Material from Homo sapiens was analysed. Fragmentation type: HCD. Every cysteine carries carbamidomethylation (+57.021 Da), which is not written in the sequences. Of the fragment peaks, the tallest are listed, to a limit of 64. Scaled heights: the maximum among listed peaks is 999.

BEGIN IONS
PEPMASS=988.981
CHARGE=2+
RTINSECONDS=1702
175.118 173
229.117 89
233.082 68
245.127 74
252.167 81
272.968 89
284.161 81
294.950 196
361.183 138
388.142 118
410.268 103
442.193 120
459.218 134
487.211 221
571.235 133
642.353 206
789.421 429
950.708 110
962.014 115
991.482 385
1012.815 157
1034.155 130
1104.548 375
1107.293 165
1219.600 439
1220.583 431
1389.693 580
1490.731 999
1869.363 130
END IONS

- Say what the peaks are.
  y14 1490.731, y13 1389.693, y11 1219.600, y7 789.421, y9 991.482, y10 1104.548, b5 487.211, y6 642.353, y1 175.118, y3 361.183, a5 459.218, b6-NH3 571.235, b4 388.142, internal LD 229.117, internal FP 245.127

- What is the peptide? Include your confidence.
  1. GSENVTGLDLSDFPALADR: firm

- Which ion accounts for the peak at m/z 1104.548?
  m/z 1104.548: y10, the last 10 residues (LSDFPALADR), charge 1+.